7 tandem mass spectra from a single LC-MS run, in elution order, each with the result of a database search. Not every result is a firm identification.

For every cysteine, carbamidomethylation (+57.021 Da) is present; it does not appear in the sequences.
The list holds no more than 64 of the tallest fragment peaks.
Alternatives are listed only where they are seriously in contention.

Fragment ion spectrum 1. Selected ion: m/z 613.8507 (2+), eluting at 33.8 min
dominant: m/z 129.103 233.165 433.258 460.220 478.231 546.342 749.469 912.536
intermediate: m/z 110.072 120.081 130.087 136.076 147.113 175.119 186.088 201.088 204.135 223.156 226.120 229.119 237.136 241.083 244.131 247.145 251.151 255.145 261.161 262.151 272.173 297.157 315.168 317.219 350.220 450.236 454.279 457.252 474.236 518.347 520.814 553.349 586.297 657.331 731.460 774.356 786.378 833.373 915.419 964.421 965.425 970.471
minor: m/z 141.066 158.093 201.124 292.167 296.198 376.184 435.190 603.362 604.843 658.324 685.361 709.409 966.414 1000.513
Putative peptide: ADKYPVVHIGK
Conf.: 0.99
Fragment annotation: 110.072 imm(H) | 129.103 y1-H2O+ | 130.087 y1-NH3+ | 136.076 imm(Y) | 147.113 y1+ | 204.135 y2+ | 223.156 int(HI-CO) | 237.136 int(VH) | 244.131 int(DK) | 251.151 int(HI) | 292.167 int(KY) | 296.198 int(PVV) | 297.157 b3-H2O+ | 315.168 b3+ | 317.219 y3+ | 350.220 int(VHI) | 433.258 int(PVVH) | 450.236 a4+ | 454.279 y4+ | 460.220 b4-H2O+ | 478.231 b4+ | 520.814 y9++ | 546.342 int(PVVHI) | 553.349 y5+ | 603.362 int(PVVHIG) | 604.843 p-H2O++ | 657.331 b6-NH3+ | 749.469 y7+ | 912.536 y8+

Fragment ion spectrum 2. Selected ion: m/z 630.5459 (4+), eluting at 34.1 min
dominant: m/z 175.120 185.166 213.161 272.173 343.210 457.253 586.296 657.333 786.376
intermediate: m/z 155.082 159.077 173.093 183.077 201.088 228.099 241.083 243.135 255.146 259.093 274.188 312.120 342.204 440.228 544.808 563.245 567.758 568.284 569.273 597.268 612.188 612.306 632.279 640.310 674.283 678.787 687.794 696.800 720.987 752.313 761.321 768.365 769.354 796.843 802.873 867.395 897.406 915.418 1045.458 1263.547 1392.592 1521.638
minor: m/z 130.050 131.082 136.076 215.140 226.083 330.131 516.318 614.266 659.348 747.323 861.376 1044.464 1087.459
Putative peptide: (+42.01)-SSLVEVRGTCVSSAEEEAENAPR
Conf.: 0.90
Fragment annotation: 130.050 b1+ | 131.082 int(GT-CO) | 159.077 int(GT) | 173.093 int(AE-CO) | 175.120 y1+ | 183.077 int(AE-H2O) | 185.166 int(LV-CO) | 201.088 int(AE) | 213.161 int(LV) | 241.083 int(EE-H2O) | 255.146 y2-NH3+ | 259.093 int(EE) | 272.173 y2+ | 312.120 int(AEE-H2O) | 330.131 int(AEE) | 342.204 int(LVE) | 343.210 y3+ | 440.228 y4-NH3+ | 457.253 y4+ | 568.284 y5-H2O+ | 569.273 y5-NH3+ | 586.296 y5+ | 640.310 y6-NH3+ | 768.365 y21+++ | 769.354 y7-NH3+ | 786.376 y7+ | 897.406 y8-H2O+ | 915.418 y8+ | 1044.464 y9+ | 1045.458 y9+ M+1

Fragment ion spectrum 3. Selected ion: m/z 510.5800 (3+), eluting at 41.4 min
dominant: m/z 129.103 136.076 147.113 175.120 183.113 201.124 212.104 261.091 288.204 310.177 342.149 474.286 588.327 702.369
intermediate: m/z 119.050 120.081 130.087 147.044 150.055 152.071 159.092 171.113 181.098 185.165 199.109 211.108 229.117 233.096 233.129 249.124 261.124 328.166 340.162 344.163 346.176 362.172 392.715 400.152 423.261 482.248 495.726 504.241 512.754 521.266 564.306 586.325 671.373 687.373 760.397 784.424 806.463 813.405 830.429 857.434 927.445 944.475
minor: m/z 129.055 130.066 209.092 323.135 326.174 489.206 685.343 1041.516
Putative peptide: Q(+0.98)VMEPNQNNWLR
Conf.: 0.99
Fragment annotation: 159.092 imm(W) | 175.120 y1+ | 201.124 a2+ | 211.108 b2-H2O+ | 229.117 b2+ | 288.204 y2+ | 340.162 int(PNQ) | 342.149 b3-H2O+ | 474.286 y3+ | 489.206 b4+ | 512.754 y8-NH3++ | 521.266 y8++ | 588.327 y4+ | 685.343 y5-NH3+ | 702.369 y5+ | 813.405 y6-NH3+ | 830.429 y6+ | 927.445 y7-NH3+ | 944.475 y7+ | 1041.516 y8+

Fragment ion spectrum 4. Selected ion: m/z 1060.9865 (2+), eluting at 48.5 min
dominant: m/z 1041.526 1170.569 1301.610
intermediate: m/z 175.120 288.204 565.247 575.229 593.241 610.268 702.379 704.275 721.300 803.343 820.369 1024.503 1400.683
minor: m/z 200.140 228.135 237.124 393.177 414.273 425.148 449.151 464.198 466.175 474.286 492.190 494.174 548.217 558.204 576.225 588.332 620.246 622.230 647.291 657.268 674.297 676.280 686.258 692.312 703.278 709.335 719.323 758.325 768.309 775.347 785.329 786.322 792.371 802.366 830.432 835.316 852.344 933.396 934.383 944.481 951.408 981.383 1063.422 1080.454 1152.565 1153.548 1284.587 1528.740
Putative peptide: (+42.01)-YQVCQVMEPNQNNWLR
Conf.: 0.95
Fragment annotation: 175.120 y1+ | 200.140 int(QV-CO) | 228.135 int(QV) | 288.204 y2+ | 474.286 y3+ | 565.247 a4+ | 575.229 b4-H2O+ | 588.332 y4+ | 593.241 b4+ | 704.275 b5-NH3+ | 721.300 b5+ | 792.371 a6+ | 802.366 b6-H2O+ | 803.343 b6-NH3+ | 820.369 b6+ | 830.432 y6+ | 933.396 b7-H2O+ | 934.383 b7-NH3+ | 944.481 y7+ | 951.408 b7+ | 1024.503 y8-NH3+ | 1041.526 y8+ | 1063.422 b8-NH3+ | 1080.454 b8+ | 1152.565 y9-H2O+ | 1153.548 y9-NH3+ | 1170.569 y9+ | 1284.587 y10-NH3+ | 1301.610 y10+ | 1400.683 y11+ | 1528.740 y12+

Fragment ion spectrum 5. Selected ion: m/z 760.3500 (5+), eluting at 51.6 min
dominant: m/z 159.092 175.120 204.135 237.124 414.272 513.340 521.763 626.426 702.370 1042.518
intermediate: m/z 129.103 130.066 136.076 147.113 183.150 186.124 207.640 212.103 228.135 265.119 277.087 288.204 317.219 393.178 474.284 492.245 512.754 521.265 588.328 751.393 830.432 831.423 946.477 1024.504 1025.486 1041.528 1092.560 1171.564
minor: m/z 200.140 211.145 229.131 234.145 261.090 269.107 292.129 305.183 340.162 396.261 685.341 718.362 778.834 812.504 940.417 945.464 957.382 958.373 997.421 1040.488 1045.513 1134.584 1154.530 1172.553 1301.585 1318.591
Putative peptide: EEISGLDENYTPIRTYQVCQVMEPN(+0.98)QNNWLR
Conf.: 0.60
Lower-ranked matches: EEISGLDENYTPIRTYQVCQVMEPNQ(+0.98)NNWLR (0.25)
Positional isomers that this scan does not fully resolve.
Fragment annotation (top candidate): 136.076 imm(Y) | 159.092 imm(W) | 175.120 y1+ | 229.131 y3-NH3++ | 288.204 y2+ | 393.178 int(TYQ) | 474.284 y3+ | 492.245 int(TYQV) | 521.763 y8++ | 588.328 y4+ | 685.341 y5-NH3+ | 702.370 y5+ | 830.432 y6+ | 945.464 y7+ | 1025.486 y8-NH3+ | 1040.488 y16++ | 1042.518 y8+ | 1154.530 y9-NH3+ | 1171.564 y9+

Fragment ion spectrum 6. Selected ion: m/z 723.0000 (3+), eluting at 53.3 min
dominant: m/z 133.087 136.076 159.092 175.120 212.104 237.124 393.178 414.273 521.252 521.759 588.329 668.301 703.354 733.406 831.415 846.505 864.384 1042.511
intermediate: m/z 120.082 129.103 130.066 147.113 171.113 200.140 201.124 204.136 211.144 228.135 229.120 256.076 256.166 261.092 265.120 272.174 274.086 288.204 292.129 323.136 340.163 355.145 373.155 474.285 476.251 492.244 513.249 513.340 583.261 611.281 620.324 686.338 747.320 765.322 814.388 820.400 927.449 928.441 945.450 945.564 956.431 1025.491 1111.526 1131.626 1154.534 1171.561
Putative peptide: TYQVCNVMEPNQN(+0.98)NWLR
Conf.: 0.95
Fragment annotation: 136.076 imm(Y) | 159.092 imm(W) | 175.120 y1+ | 200.140 int(QV-CO) | 212.104 int(PN) | 228.135 int(QV) | 237.124 a2+ | 261.092 int(ME) | 265.120 b2+ | 288.204 y2+ | 292.129 int(YQ) | 340.163 int(PNQ) | 393.178 b3+ | 474.285 y3+ | 492.244 b4+ | 513.249 y8-NH3++ | 521.759 y8++ | 588.329 y4+ | 703.354 y5+ | 814.388 y6-NH3+ | 831.415 y6+ | 945.450 y7+ | 1025.491 y8-NH3+ | 1042.511 y8+ | 1154.534 y9-NH3+ | 1171.561 y9+

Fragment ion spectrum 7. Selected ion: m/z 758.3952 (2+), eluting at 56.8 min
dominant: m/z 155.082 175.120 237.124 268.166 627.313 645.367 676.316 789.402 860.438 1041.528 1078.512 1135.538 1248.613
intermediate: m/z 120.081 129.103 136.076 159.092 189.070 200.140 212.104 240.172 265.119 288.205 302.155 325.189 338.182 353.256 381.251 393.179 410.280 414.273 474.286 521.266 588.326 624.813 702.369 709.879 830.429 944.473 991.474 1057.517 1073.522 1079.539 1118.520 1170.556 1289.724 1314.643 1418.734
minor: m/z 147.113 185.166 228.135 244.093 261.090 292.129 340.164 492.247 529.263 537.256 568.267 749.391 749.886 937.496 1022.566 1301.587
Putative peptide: PGLLGSMALSNHYR
Conf.: 0.99
Fragment annotation: 136.076 imm(Y) | 155.082 b2+ | 175.120 y1+ | 240.172 a3+ | 268.166 b3+ | 338.182 y2+ | 353.256 a4+ | 381.251 b4+ | 568.267 y10++ | 624.813 y11++ | 676.316 y5+ | 749.391 p-H2O++ | 749.886 p-NH3++ | 789.402 y6+ | 860.438 y7+ | 991.474 y8+ | 1041.528 b11+ | 1078.512 y9+ | 1118.520 y10-NH3+ | 1135.538 y10+ | 1248.613 y11+ | 1418.734 y13+

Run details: Taxon: Homo sapiens. Fragment ions were generated by HCD.